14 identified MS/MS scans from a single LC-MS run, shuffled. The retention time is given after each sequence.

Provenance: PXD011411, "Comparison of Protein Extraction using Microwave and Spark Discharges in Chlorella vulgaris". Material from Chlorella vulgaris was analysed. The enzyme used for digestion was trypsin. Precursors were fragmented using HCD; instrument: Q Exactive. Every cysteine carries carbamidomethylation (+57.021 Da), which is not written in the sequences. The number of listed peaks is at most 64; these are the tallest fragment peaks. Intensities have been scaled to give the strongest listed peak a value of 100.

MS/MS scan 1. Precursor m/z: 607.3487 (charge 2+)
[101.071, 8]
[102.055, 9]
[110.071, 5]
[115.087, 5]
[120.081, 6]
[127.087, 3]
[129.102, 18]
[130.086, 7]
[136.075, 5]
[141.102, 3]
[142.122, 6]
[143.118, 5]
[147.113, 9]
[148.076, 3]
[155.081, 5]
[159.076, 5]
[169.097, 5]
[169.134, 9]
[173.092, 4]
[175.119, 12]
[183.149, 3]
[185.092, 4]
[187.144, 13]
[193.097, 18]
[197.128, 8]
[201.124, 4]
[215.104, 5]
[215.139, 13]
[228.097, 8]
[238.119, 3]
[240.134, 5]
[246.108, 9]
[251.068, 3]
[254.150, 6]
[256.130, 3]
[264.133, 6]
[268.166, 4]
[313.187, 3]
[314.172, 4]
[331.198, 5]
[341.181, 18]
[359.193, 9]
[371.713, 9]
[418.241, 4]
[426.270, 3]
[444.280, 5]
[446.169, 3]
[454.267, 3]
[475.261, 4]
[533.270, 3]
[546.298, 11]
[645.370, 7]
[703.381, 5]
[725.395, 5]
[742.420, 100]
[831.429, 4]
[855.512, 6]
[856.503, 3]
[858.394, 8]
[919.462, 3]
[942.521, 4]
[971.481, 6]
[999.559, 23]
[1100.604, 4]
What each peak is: y1 175.12; y4 475.26; y5 546.30; y6 645.37; y7 742.42; y7(2+) 371.71; y8 855.51; y10 999.56; y11 1100.60; b2 215.14; b4 359.19; y7-17 725.40; b2-18 197.13; b3-18 254.15; b4-18 341.18; b5-18 454.27; a2 187.14; a4 331.20; int. TG 159.08; int. SL 201.12; int. TGS-18 228.10; int. TGS 246.11; int. PVA 268.17
Suggested sequence: LTGSLPVASNVR
Confidence in the match: very high
Retention time: 56.2 min

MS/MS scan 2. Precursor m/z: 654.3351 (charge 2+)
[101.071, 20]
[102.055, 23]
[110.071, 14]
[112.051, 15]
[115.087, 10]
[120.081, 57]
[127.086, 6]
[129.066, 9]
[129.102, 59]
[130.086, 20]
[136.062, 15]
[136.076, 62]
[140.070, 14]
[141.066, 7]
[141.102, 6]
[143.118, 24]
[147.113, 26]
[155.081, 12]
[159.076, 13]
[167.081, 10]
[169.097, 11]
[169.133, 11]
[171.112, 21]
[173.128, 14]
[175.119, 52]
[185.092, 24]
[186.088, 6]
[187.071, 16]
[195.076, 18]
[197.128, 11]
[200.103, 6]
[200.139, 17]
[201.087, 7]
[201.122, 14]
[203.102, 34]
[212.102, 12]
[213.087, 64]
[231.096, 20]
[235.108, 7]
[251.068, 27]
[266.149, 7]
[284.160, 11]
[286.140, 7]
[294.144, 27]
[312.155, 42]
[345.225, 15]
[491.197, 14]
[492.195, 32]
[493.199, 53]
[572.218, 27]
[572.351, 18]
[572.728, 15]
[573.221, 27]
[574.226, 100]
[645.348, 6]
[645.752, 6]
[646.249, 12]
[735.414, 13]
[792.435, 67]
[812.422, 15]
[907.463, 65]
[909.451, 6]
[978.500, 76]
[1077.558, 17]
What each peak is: y1 175.12; y3 345.23; y5 572.35; y6 735.41; y7 792.44; y8 907.46; y9 978.50; y10 1077.56; b2 231.10; b2-18 213.09; b3-18 312.16; a1 102.06; a2 203.10; int. VAD 286.14; Imm-Y 136.08
Suggested sequence: ETVADGYNLAVR
Confidence in the match: very high
Retention time: 70.2 min

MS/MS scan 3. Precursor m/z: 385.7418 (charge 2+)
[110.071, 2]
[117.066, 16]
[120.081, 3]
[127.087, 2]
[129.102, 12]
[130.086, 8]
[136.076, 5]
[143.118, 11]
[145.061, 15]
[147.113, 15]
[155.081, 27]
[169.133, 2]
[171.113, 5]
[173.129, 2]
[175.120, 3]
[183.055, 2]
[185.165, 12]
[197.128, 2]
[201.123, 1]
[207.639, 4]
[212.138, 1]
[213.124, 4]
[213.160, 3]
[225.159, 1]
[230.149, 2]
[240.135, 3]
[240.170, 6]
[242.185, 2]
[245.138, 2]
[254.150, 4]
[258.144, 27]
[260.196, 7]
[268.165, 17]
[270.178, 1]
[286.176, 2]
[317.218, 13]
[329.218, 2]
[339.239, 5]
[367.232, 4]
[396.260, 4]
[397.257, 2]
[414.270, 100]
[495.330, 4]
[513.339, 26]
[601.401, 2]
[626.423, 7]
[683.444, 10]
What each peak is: y1 147.11; y2 260.20; y3 317.22; y4 414.27; y4(2+) 207.64; y5 513.34; y6 626.42; y7 683.44; b2 145.06; b3 258.14; y1-18 129.10; y1-17 130.09; y2-18 242.19; y4-18 396.26; b3-18 240.14; a2 117.07; a3 230.15; int. PG-28 127.09; int. GL-28 143.12; int. PG 155.08; int. VP-28 169.13; int. GL 171.11; int. LV-28 185.17; int. VP 197.13; int. LV 213.16; int. VPG 254.15; int. PGI 268.17; int. GLVP 367.23
Suggested sequence: SGLVPGIK
Confidence in the match: very high
Retention time: 54.2 min

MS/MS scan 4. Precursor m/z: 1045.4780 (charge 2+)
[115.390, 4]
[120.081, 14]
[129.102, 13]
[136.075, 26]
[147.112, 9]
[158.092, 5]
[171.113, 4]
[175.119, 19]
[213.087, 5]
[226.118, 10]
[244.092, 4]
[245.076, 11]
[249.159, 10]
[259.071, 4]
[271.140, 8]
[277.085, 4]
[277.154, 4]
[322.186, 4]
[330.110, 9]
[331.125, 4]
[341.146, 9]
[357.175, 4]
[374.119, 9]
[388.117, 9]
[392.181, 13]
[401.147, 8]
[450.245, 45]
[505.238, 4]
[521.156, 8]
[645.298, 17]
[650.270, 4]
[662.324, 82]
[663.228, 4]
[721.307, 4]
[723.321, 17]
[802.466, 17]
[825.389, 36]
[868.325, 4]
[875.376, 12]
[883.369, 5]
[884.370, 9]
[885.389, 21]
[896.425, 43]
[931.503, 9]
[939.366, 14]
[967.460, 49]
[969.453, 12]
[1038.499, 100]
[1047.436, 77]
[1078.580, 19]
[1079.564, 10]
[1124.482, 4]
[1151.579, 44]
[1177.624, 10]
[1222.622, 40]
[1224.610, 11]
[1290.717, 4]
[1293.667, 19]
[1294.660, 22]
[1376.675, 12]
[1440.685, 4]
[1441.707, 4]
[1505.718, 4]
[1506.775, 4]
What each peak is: y1 175.12; y2 322.19; y3 450.25; y5 662.32; y6 825.39; y7 896.43; y8 967.46; y9 1038.50; y10 1151.58; y11 1222.62; y12 1293.67; y13 1440.69; b2 277.15; b3 392.18; b5 650.27; b8 939.37; y1-17 158.09; y5-17 645.30; b8-64 875.38; a2 249.16; int. PD 213.09; int. DQ 244.09; int. DE 245.08; int. EM[+15.9949] 277.09; int. PDQ 341.15; int. DEE 374.12; int. DEEM[+15.9949] 521.16; Imm-F 120.08; Imm-Y 136.08; y12 isotope 1294.66
Suggested sequence: LYDEEM[+15.9949]AAIAAAYPDQFR
Confidence in the match: very high
Retention time: 112.5 min

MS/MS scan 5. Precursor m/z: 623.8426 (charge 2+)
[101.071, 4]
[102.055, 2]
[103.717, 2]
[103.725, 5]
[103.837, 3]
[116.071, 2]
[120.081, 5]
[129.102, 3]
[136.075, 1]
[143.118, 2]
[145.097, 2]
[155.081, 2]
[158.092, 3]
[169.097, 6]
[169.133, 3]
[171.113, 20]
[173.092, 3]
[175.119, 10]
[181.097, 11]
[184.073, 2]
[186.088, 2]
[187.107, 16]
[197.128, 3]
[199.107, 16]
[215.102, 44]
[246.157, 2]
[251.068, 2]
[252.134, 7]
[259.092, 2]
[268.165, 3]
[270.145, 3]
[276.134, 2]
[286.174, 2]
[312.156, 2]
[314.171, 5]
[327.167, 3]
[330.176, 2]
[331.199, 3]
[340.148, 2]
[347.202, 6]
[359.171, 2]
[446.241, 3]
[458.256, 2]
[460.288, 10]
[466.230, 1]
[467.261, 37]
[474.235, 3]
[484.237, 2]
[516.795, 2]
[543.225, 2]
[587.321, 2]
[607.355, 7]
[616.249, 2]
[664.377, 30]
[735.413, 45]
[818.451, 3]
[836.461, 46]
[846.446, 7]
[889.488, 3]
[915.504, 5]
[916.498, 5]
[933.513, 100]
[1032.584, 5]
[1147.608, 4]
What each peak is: y1 175.12; y2 246.16; y3 347.20; y4 460.29; y5 607.36; y6 664.38; y7 735.41; y8 836.46; y9 933.51; y9(2+) 467.26; y10 1032.58; y10(2+) 516.80; y11 1147.61; b2 215.10; b3 314.17; y1-17 158.09; y3-17 330.18; y8-18 818.45; y9-18 915.50; y9-18(2+) 458.26; a2 187.11; a3 286.17; int. TA-28 145.10; int. TA-18 155.08; int. VP-28 169.13; int. PT-28 171.11; int. TA 173.09; int. PT-18 181.10; int. VP 197.13; int. PT 199.11; int. PTA-18 252.13; int. PTA 270.15; int. AGF 276.13; int. DVP 312.16; int. PTAG 327.17; int. PTAGF 474.24; int. PTAGFL 587.32; Imm-F 120.08
Suggested sequence: VDVPTAGFLTAR
Confidence in the match: very high
Retention time: 92.6 min

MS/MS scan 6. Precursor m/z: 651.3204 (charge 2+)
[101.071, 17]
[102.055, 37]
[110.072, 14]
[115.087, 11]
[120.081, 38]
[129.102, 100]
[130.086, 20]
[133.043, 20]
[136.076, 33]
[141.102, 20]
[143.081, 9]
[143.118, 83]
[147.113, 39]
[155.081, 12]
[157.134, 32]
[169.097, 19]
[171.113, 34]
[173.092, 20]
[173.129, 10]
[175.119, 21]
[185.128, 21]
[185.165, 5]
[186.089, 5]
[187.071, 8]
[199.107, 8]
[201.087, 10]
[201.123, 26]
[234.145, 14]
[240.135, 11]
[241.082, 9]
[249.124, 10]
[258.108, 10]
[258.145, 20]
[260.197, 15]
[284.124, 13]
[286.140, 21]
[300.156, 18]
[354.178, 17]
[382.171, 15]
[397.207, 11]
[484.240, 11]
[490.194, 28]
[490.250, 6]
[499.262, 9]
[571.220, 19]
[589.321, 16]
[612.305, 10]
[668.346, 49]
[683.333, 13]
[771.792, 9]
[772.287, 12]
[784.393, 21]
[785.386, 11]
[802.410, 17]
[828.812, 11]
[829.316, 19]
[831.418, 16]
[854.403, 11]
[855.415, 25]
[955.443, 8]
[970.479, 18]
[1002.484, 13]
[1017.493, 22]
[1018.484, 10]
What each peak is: y1 147.11; y2 234.15; y3 397.21; y4 484.24; y5 612.31; y6 683.33; y8 855.42; y9 1002.48; b2 171.11; b3 300.16; y1-18 129.10; y1-17 130.09; a2 143.12; Imm-Q 101.07; Imm-E 102.06; Imm-F 120.08; Imm-Y 136.08
Suggested sequence: GIEFATAQSYSK
Confidence in the match: very high
Retention time: 60.6 min

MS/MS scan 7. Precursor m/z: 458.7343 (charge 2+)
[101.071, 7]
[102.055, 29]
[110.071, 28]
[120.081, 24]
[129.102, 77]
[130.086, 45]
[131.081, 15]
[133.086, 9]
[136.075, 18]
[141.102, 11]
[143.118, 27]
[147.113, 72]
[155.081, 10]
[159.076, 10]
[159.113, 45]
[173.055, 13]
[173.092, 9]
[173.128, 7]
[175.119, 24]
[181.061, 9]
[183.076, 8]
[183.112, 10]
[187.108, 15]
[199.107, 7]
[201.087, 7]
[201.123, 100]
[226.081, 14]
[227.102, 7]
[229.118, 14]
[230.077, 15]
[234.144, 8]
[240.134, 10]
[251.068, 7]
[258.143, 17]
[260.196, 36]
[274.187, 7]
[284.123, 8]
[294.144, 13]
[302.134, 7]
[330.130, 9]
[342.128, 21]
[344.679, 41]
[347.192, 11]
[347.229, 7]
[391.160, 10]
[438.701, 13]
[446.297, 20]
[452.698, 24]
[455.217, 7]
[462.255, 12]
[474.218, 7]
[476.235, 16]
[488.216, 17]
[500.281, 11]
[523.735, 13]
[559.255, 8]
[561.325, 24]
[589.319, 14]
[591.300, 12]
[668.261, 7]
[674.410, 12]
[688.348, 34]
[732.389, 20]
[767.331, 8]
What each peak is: y1 147.11; y2 234.14; y3 347.23; y4 462.26; y5 591.30; y6 688.35; y6(2+) 344.68; b2 229.12; b4 455.22; y1-18 129.10; y1-17 130.09; a2 201.12; int. PED 342.13; Imm-E 102.06
Suggested sequence: DLPEDLSK
Confidence in the match: very high
Looks chimeric with: SAEQHDVHAAAGSVEAEK [z=4] - b2 159.08; y3 347.19; y4 476.24; b6 668.26; b7 767.33
Retention time: 57.7 min

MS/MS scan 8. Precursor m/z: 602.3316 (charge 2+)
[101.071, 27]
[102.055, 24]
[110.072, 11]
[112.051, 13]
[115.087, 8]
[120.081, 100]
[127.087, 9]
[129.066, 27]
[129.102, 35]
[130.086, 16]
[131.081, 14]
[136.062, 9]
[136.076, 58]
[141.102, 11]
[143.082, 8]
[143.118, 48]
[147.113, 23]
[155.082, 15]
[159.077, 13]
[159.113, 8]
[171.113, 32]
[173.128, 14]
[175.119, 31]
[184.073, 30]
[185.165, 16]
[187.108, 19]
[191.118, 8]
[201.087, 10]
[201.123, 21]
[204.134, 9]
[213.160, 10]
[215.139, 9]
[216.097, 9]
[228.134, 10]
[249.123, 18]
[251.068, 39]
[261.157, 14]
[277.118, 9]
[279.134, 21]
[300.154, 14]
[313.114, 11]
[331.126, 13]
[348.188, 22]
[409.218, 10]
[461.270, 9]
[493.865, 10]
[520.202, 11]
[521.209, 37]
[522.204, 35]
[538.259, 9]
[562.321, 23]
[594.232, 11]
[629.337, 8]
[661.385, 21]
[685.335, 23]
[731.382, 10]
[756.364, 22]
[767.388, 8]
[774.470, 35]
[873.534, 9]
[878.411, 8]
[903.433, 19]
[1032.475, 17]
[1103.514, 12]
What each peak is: y1 147.11; y2 204.13; y3 261.16; y4 348.19; y5 461.27; y6 562.32; y7 661.39; y8 774.47; y9 873.53; b2 129.07; b3 216.10; b4 331.13; y1-18 129.10; y1-17 130.09; y2-17 187.11; b4-18 313.11; a2 101.07
Suggested sequence: GASDVLVTLSGGK
Confidence in the match: very high
Looks chimeric with: VAEFAFEYAR [z=2] - b2 171.11; y1 175.12; b3 300.15; y3 409.22; y4 538.26; y6 756.36; y7 903.43; y8 1032.48; y9 1103.51
Retention time: 84.9 min

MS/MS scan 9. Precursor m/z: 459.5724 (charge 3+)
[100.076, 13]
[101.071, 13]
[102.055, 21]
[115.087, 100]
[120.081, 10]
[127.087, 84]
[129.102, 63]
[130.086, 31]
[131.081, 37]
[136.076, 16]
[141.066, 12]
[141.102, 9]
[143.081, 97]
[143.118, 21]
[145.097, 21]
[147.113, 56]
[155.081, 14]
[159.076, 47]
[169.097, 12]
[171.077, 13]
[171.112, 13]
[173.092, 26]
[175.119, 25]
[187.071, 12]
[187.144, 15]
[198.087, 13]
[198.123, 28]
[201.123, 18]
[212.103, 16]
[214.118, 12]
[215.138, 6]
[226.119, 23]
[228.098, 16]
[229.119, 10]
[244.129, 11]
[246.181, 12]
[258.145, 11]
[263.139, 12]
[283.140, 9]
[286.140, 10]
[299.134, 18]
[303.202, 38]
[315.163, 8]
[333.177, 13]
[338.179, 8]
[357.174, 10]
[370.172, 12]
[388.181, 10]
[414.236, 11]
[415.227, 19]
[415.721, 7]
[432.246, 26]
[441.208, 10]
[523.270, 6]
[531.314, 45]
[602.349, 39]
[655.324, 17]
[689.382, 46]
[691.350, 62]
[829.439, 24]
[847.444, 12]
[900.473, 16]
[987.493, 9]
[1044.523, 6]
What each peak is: y1 147.11; y2 246.18; y3 303.20; y4 432.25; y5 531.31; y6 602.35; y7 689.38; y9 847.44; b2 143.08; b3 214.12; b4 315.16; y1-18 129.10; y1-17 130.09; y4-18 414.24; y9-18 829.44; y10-18 900.47; y12-18 1044.52; b6-18 441.21; a2 115.09; int. TG-28 131.08; int. TG-18 141.07; int. AV-28 143.12; int. AT-28 145.10; int. AT-18 155.08; int. TG 159.08; int. AV 171.11; int. AT 173.09; int. EG 187.07; int. VE-28 201.12; int. AAT-18 226.12; int. VE 229.12; int. AAT 244.13; int. SAV 258.15; int. VEG 286.14; int. AVEG 357.17; Imm-E 102.06
Suggested sequence: AAATGSAGTSAVEGVK
Confidence in the match: very high
Retention time: 28.2 min

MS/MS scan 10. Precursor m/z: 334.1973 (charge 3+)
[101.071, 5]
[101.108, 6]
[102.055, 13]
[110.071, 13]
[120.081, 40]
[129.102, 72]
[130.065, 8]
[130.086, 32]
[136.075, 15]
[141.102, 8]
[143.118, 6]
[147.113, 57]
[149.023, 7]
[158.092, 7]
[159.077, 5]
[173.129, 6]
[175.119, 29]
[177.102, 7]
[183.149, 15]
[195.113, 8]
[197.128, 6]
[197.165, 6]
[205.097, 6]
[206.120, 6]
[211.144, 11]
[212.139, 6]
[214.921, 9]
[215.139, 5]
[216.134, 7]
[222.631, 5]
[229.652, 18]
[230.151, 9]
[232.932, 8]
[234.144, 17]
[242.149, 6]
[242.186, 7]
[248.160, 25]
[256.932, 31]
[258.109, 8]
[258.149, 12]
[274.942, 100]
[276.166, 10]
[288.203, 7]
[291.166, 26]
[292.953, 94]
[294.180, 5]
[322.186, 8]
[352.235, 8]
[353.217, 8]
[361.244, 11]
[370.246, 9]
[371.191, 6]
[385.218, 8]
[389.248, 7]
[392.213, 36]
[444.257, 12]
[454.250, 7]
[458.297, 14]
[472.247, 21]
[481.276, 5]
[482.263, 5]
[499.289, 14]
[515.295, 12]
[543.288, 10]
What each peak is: y1 147.11; y2 248.16; y3 361.24; y4 458.30; y4(2+) 229.65; b3 385.22; b4 472.25; b5 543.29; y1-18 129.10; y1-17 130.09; y2-18 230.15; a4 444.26; a5 515.30; Imm-K 101.11
Suggested sequence: LRDSAPLTK
Confidence in the match: very high
Looks chimeric with: KLQELTGSK [z=3] - y2 234.14; b2 242.19; y3 291.17; b3 370.25; y4 392.21; b4 499.29
Retention time: 33.9 min

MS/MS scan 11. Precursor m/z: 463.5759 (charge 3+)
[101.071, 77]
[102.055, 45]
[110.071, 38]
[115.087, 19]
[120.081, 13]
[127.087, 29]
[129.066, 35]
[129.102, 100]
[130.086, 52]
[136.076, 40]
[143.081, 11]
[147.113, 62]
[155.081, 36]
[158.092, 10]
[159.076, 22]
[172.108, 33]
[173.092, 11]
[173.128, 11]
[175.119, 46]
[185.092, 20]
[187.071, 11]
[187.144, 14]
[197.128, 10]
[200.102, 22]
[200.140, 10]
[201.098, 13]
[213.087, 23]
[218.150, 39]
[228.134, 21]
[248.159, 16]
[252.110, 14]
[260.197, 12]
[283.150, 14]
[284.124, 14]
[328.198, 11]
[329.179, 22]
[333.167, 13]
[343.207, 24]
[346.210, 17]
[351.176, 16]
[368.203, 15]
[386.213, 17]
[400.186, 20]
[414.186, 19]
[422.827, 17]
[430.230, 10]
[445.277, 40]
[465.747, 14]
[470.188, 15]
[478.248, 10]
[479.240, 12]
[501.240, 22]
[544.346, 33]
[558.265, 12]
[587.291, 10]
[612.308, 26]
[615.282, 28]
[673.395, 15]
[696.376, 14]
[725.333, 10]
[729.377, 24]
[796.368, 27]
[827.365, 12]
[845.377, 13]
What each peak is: y1 147.11; y2 218.15; y3 346.21; y4 445.28; y5 544.35; y6 673.40; b3 386.21; b4 501.24; b5 558.27; b6 615.28; b8 845.38; y1-18 129.10; y1-17 130.09; y2-18 200.14; y3-17 329.18; y6-18(2+) 328.20; b3-18 368.20; b8-18 827.37; b8-18(2+) 414.19; a6 587.29; Imm-Q 101.07; Imm-E 102.06
Suggested sequence: RTQDGGTEVVQAK
Confidence in the match: very high
Retention time: 20.5 min

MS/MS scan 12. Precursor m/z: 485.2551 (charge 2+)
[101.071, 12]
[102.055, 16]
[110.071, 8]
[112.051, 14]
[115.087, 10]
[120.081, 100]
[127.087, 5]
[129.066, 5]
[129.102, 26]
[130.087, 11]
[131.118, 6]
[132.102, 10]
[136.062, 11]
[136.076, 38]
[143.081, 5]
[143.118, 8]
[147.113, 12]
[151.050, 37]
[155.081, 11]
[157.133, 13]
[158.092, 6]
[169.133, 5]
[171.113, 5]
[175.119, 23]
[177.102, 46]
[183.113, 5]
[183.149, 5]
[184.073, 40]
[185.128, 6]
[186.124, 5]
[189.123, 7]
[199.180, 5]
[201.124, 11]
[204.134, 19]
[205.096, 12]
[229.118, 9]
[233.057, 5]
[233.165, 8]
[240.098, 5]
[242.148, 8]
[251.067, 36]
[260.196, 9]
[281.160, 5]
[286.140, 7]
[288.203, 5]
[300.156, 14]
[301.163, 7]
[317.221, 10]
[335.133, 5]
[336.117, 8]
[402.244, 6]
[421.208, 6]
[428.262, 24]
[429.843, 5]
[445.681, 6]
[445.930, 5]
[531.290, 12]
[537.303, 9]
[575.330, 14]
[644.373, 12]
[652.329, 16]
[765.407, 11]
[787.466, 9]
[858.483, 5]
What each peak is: y1 147.11; y2 204.13; y3 317.22; y5 537.30; y6 652.33; y7 765.41; b2 205.10; y1-18 129.10; y1-17 130.09; y2-18 186.12; a2 177.10; int. LDG 286.14; int. DGY 336.12; Imm-F 120.08; Imm-Y 136.08
Suggested sequence: GFLDGYLGK
Confidence in the match: very high
Retention time: 101.1 min

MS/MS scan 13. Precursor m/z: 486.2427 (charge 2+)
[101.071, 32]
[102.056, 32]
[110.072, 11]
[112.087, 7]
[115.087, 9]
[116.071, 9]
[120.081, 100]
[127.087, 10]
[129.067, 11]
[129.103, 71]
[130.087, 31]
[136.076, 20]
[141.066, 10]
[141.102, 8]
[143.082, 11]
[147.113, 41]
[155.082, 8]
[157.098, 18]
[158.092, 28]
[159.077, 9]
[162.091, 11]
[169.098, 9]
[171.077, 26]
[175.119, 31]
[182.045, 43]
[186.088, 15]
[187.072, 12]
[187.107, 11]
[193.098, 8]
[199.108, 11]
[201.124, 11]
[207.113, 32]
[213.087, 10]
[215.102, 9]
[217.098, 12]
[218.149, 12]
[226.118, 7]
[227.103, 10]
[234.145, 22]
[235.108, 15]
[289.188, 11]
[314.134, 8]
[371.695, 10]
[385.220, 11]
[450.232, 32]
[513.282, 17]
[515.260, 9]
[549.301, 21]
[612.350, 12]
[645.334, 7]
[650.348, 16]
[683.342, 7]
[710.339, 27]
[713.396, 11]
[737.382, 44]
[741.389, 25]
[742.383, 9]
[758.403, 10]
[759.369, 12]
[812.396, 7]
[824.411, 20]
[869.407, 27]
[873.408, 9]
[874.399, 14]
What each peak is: y1 175.12; y4 450.23; y5 549.30; y6 650.35; y7 737.38; y8 824.41; b2 235.11; b7 710.34; y1-17 158.09; b2-18 217.10; a2 207.11; Imm-R-17 112.09; Imm-F 120.08
Suggested sequence: FSSTVTSSR
Confidence in the match: very high
Retention time: 18.6 min

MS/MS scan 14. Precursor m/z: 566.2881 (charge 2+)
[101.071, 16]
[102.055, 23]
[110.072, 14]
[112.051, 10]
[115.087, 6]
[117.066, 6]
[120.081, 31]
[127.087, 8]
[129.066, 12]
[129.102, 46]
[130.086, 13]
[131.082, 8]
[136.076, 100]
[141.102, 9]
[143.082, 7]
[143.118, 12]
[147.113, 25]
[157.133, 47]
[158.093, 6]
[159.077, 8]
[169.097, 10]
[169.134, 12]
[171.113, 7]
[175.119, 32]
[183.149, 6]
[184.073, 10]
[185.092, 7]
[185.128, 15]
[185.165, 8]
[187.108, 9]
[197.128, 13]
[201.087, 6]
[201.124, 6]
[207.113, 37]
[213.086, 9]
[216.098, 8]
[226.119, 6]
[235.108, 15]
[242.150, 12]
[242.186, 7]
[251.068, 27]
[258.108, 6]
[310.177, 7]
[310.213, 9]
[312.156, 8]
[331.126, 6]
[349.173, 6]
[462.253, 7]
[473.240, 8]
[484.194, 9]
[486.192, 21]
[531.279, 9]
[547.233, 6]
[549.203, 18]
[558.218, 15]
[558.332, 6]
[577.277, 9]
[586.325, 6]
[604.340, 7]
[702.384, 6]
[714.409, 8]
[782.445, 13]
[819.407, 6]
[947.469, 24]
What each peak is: y1 147.11; y2 310.18; y3 473.24; y4 586.33; y6 782.45; b2 235.11; y1-18 129.10; y1-17 130.09; a2 207.11; int. PVL 310.21; int. DPV 312.16; Imm-Y 136.08
Suggested sequence: YADPVLYYK
Confidence in the match: very high
Retention time: 70.6 min